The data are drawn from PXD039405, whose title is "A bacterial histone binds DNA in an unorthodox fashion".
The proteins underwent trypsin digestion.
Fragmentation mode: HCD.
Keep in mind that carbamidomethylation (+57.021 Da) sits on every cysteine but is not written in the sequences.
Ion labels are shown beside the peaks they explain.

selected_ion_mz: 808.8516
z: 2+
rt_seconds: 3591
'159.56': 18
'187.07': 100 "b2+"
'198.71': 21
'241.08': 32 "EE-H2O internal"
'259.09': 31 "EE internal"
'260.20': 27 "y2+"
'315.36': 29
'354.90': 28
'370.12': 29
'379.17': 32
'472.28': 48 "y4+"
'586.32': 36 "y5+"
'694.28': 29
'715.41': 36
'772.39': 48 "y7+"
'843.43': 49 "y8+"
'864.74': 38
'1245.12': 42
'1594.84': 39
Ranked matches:
1. GEEEEAEAADNPDLK (strong, 90%)
Error: +2.3 ppm
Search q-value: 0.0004
Protein: Soluble lytic murein transglycosylase (Bd2711, Q6MJQ8)
Location: 487-501
Taxon: Bdellovibrio bacteriovorus
Observed mass: 1615.689 Da
Stretches of unproven order: G1-E2, E3-E7, A9-D10, P12-D13, L14-K15